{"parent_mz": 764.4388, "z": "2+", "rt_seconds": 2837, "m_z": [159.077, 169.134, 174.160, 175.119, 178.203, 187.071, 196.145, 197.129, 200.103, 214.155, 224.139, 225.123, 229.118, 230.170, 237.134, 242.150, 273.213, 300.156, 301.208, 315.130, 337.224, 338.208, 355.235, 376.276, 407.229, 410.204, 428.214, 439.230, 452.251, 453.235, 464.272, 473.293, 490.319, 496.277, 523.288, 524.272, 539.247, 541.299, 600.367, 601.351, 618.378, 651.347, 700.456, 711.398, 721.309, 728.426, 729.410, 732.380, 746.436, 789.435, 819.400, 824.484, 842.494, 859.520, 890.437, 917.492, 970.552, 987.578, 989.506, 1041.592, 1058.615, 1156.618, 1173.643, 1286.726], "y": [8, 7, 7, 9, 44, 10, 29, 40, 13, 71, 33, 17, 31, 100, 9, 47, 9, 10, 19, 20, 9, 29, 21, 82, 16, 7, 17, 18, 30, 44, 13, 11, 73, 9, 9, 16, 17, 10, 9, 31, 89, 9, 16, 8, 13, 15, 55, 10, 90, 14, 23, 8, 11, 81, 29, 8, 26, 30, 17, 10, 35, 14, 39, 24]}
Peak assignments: 376.28 is y1 | 490.32 is y2 | 618.38 is y3 | 746.44 is y4 | 859.52 is y5 | 987.58 is y6 | 1058.62 is y7 | 1173.64 is y8 | 1286.73 is y9 | 242.15 is b2 | 355.24 is b3 | 541.30 is b5 | 473.29 is y2-NH3 | 600.37 is y3-H2O | 601.35 is y3-NH3 | 728.43 is y4-H2O | 729.41 is y4-NH3 | 842.49 is y5-NH3 | 970.55 is y6-NH3 | 1041.59 is y7-NH3 | 1156.62 is y8-NH3 | 224.14 is b2-H2O | 225.12 is b2-NH3 | 337.22 is b3-H2O | 338.21 is b3-NH3 | 452.25 is b4-H2O | 453.24 is b4-NH3 | 523.29 is b5-H2O | 524.27 is b5-NH3 | 651.35 is b6-H2O | 214.16 is a2 | 159.08 is int(DA-CO) | 187.07 is int(DA) | 200.10 is int(AQ) | 229.12 is int(LD) | 300.16 is int(LDA) | 315.13 is int(DAQ) | 428.21 is int(LDAQ) | 230.17 is intact tag
Interpretation: QLLDAQLQQNK[TMT6plex], secure
Mods: a TMT 6/10/11-plex tag on K11
Elemental formula: C63[13C]4H115N18[15N]O21
Calculated monoisotopic mass: 1526.8619 Da
Intensity explained: 76%
Cleavages seen: 9 of 10
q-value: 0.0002
Source protein: Golgb1 protein (Golgb1, B2RWW2)
Position in protein: 2541-2551
Organism: Mus musculus
Measured neutral mass: 1526.863 Da
Stretches of unproven order: Q1-L2

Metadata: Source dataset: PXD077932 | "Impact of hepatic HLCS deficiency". The sample originates from Mus musculus. Recorded for this sample: run type: fraction series; material: liver; genotype: Hlcs floxed; time: 24 h fasted; tmt mix: eGFP-injected control and iCre-injected Hlcs liver knockout; fraction: 18. The protease used was trypsin. Spectra were recorded on Orbitrap Fusion Lumos using HCD fragmentation.